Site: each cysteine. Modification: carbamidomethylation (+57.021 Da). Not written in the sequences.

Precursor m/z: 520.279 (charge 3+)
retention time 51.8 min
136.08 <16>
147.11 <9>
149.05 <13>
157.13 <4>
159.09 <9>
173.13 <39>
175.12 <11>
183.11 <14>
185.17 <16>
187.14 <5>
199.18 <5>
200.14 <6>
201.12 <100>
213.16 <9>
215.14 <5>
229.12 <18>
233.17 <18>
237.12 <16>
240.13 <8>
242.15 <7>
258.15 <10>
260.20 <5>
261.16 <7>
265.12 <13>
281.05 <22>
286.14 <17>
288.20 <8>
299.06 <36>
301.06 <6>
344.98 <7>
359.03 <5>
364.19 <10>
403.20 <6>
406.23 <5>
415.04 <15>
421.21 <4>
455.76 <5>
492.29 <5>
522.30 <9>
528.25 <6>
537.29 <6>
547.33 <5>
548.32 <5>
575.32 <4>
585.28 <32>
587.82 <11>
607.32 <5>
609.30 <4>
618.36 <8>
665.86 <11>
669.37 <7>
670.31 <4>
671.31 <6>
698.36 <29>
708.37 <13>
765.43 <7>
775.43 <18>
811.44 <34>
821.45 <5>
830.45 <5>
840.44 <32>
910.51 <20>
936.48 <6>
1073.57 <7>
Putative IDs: {"DLGVTYVILGHSER": "99%"}
Modified residues: none
Bond coverage: 10 of 13
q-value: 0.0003
Measured neutral mass: 1557.815 Da
Residues the ladder does not order: D1-L2, H11-E13
Marked peaks:
136.08 <16> immonium Y
147.11 <9> none
149.05 <13> none
157.13 <4> none
159.09 <9> none
173.13 <39> none
175.12 <11> y1
183.11 <14> none
185.17 <16> internal VI-CO
187.14 <5> none
199.18 <5> none
200.14 <6> none
201.12 <100> a2
213.16 <9> internal VI
215.14 <5> none
229.12 <18> b2
233.17 <18> none
237.12 <16> internal TY-CO
240.13 <8> none
242.15 <7> none
258.15 <10> a3
260.20 <5> none
261.16 <7> none
265.12 <13> internal TY
281.05 <22> none
286.14 <17> b3
288.20 <8> none
299.06 <36> none
301.06 <6> none
344.98 <7> none
359.03 <5> none
364.19 <10> internal VTY
403.20 <6> none
406.23 <5> y7(2+)
415.04 <15> none
421.21 <4> internal GVTY
455.76 <5> y8(2+)
492.29 <5> none
522.30 <9> none
528.25 <6> y4
537.29 <6> y9(2+)
547.33 <5> none
548.32 <5> none
575.32 <4> none
585.28 <32> y5
587.82 <11> y10(2+)
607.32 <5> none
609.30 <4> none
618.36 <8> none
665.86 <11> y12(2+)
669.37 <7> none
670.31 <4> none
671.31 <6> none
698.36 <29> y6
708.37 <13> none
765.43 <7> none
775.43 <18> none
811.44 <34> y7
821.45 <5> none
830.45 <5> none
840.44 <32> none
910.51 <20> y8
936.48 <6> none
1073.57 <7> y9

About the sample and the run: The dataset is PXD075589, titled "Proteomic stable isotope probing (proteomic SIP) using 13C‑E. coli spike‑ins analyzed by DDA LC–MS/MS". Conditions of this sample: organism: mouse gut microbiome with Escherichia coli spike-in; material: feces peptides spiked with E. coli peptides; treatment: 13C-labeled E. coli peptide spike-in; dose: 2 atom% 13C. The protein sample was treated with trypsin for digestion. The instrument in this experiment was Orbitrap Fusion; ions were fragmented by HCD.